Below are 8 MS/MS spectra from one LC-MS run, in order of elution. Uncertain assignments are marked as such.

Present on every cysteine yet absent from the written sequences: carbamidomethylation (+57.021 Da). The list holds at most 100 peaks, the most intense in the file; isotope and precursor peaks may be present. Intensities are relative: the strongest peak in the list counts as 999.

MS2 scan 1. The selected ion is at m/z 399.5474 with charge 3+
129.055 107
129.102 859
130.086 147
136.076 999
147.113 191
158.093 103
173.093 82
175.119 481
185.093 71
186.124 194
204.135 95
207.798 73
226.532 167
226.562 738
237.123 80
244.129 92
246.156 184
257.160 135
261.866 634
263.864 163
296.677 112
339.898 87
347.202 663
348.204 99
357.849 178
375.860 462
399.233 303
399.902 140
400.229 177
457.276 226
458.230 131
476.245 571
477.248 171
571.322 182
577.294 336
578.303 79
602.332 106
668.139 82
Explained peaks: 175.119 [y1 +R]; 246.156 [y2 +A]; 347.202 [y3 +T]; 476.245 [y4 +E]; 577.294 [y5 +T]; 257.160 [b3 +AGK]; 457.276 [b5 +VT]; 158.093 [y1-NH3]; 458.230 [y4-H2O]; 602.332 [b6-H2O]; 173.093 [internal TA]; 186.124 [internal GK]; 136.076 [imm(Y)]; 348.204 [y3 iso1]; 477.248 [y4 iso1]
Assignment: AGKVTYTETAR [99%]
Modified residues: none; Molecular formula: C51H85N15O18; Matched intensity: 46%; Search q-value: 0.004; Taxon: Fervidobacterium changbaicum; Order not fixed by the main ion series: A1-K3, V4-T5

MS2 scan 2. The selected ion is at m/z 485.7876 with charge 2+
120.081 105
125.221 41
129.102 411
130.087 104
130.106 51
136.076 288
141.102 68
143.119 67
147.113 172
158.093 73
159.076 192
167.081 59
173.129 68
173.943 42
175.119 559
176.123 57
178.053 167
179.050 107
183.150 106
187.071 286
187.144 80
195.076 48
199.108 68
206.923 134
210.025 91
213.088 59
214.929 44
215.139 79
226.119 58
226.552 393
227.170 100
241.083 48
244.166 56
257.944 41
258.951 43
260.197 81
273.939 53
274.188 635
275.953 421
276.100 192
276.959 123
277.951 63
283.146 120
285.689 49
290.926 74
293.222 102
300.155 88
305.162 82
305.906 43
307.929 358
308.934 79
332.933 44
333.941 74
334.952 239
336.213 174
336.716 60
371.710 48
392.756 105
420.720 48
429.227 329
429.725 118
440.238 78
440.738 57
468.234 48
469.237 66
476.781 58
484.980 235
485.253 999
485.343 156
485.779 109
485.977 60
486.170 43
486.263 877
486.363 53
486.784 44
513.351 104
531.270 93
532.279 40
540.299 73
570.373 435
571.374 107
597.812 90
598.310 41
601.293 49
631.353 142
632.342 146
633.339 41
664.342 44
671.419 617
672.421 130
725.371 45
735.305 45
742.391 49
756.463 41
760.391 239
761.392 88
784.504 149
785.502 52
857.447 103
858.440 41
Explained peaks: 175.119 [y1 +R]; 513.351 [y4 +PIK]; 570.373 [y5 +G]; 285.689 [y5++]; 671.419 [y6 +T]; 336.213 [y6++]; 784.504 [y7 +L]; 392.756 [y7++]; 187.071 [b2 +DA]; 300.155 [b3 +L]; 158.093 [y1-NH3]; 159.076 [a2]; 476.781 [parent-H2O++]; 176.123 [y1 iso1]; 336.716 [y6++ iso1]; 571.374 [y5 iso1]; 672.421 [y6 iso1]; 785.502 [y7 iso1]
Assignment: DALTGPIKR [70%]

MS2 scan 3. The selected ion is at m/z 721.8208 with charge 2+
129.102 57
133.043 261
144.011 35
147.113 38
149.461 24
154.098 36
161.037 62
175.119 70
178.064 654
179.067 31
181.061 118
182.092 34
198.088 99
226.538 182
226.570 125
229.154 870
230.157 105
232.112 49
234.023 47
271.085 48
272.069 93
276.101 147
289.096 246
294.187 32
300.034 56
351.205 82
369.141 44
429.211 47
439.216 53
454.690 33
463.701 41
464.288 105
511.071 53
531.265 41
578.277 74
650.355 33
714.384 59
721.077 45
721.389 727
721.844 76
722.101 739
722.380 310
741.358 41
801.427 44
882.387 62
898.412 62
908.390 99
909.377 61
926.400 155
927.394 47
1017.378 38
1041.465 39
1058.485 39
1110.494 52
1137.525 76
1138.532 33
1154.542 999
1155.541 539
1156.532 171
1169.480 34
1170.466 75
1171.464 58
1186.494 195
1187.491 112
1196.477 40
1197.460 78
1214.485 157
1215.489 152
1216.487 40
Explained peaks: no assignments
Assignment: no peptide assigned

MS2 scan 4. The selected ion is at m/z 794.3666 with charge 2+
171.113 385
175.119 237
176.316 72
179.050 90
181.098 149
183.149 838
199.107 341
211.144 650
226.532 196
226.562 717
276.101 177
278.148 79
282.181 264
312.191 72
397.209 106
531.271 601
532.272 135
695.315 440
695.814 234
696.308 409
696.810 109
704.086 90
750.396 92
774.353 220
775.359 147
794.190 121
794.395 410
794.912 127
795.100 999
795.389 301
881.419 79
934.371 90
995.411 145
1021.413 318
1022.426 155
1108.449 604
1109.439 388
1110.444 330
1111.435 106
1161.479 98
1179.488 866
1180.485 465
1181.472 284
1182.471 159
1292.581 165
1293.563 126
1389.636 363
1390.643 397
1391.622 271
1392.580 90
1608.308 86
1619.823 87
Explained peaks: no assignments
Assignment: unassigned

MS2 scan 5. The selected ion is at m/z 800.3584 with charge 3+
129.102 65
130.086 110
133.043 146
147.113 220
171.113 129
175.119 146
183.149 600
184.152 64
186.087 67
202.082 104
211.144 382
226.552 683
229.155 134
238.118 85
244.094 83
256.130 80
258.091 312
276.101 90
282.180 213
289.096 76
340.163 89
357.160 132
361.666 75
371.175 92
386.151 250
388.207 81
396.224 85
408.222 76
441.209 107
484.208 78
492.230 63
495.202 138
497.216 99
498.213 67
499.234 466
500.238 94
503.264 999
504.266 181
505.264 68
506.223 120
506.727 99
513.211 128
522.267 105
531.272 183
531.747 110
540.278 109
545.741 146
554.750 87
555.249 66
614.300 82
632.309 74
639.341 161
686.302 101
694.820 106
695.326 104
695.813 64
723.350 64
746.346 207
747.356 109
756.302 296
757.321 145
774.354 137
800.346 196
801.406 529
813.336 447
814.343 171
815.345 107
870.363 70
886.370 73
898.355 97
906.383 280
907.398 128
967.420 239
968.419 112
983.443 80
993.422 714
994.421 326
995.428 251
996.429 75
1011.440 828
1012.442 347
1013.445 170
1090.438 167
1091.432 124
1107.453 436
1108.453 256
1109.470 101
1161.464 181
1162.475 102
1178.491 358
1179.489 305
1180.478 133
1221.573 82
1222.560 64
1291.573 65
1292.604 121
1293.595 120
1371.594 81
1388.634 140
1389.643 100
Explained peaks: no assignments
Assignment: unidentified

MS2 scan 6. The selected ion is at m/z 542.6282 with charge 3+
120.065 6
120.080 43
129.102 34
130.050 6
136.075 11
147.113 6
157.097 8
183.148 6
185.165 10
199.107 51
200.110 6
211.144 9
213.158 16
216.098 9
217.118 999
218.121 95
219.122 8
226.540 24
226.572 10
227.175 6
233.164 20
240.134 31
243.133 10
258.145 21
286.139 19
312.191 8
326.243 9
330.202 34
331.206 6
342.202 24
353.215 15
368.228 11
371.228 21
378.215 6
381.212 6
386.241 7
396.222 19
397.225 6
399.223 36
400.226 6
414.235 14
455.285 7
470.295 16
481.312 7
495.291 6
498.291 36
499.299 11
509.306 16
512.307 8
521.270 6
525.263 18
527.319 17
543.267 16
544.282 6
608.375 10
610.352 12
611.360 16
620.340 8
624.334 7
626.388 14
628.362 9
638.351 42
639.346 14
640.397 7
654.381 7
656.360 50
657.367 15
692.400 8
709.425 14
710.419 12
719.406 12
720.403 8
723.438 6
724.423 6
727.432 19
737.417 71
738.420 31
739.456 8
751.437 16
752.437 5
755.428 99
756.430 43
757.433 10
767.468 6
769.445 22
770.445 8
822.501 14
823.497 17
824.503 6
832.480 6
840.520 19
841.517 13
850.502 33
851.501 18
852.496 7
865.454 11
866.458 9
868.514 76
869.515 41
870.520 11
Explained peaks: 147.113 [y1 +K]; 381.212 [y3 +AY]; 865.454 [y7]; 129.102 [y1-H2O]; 624.334 [y11-NH3++]; 233.164 [a2]; 120.080 [imm(F)]; 136.075 [imm(Y)]; 866.458 [y7 iso1]
Assignment: LFTNATIYIHAAYK [60%]

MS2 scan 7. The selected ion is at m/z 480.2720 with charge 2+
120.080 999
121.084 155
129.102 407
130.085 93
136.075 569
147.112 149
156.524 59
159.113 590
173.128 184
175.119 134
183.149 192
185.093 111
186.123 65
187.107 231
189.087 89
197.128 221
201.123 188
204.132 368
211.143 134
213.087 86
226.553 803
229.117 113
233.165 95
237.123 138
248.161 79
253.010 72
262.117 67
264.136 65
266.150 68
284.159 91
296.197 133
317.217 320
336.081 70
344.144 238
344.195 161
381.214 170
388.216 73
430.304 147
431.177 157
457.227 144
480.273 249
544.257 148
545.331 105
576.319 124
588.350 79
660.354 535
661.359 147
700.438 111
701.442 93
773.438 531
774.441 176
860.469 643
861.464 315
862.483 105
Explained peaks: 147.112 [y1 +K]; 204.132 [y2 +G]; 317.217 [y3 +L]; 430.304 [y4 +L]; 545.331 [y5 +D]; 660.354 [y6 +D]; 773.438 [y7 +I]; 860.469 [y8 +S]; 187.107 [b2 +VS]; 129.102 [y1-H2O]; 130.085 [y1-NH3]; 186.123 [y2-H2O]; 159.113 [a2]; 480.273 [parent++]; 344.144 [internal IDD]; 431.177 [internal SIDD]; 457.227 [internal IDDL]; 661.359 [y6 iso1]; 774.441 [y7 iso1]; 861.464 [y8 iso1]
Assignment: VSIDDLLGK [99%]
Modified residues: none; Molecular formula: C42H74N10O15; Matched intensity: 48%; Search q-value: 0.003; Taxon: Fervidobacterium changbaicum; Order not fixed by the main ion series: none

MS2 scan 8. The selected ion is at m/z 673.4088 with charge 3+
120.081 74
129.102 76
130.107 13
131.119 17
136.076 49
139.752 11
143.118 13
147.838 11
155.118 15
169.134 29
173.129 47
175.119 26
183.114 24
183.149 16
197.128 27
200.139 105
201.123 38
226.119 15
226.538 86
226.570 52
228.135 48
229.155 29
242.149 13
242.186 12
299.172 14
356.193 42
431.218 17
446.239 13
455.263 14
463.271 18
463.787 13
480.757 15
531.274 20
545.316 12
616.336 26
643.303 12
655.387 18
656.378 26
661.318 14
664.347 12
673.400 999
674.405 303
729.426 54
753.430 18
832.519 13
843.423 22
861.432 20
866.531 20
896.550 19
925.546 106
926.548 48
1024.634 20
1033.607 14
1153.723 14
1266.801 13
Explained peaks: 446.239 [y4]; 545.316 [y5 +V]; 616.336 [y6 +A]; 729.426 [y7 +I]; 925.546 [y9 +PV]; 463.271 [y9++]; 1024.634 [y10 +V]; 228.135 [b2 +NL]; 356.193 [b3 +Q]; 455.263 [b4 +V]; 753.430 [b7 +QGI]; 129.102 [y1-H2O]; 201.123 [y2-NH3]; 200.139 [a2]; 299.172 [internal QGI]; 130.107 [y1-H2O iso1]; 926.548 [y9 iso1]
Assignment: NLQVQGILKVPVIAVNNAK [99%]
Modified residues: none; Molecular formula: C91H160N26O25; Matched intensity: 24%; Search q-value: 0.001; Taxon: Fervidobacterium changbaicum; Order not fixed by the main ion series: N1-L2, Q5-I7, L8-K9, P11-V12, N16-K19

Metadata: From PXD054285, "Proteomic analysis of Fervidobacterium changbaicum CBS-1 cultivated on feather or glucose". This sample is of Fervidobacterium changbaicum origin. Comparative shotgun proteomics of the thermophilic bacterium Fervidobacterium changbaicum CBS-1 grown anaerobically on chicken feather or glucose as sole carbon source. Cellular proteome and exoproteome were analysed to find enzymes involved in feather keratin degradation. Sample conditions: strain: CBS-1; genome: CP026721. Peptides were produced with trypsin as the protease. Acquired on Orbitrap Exploris 480.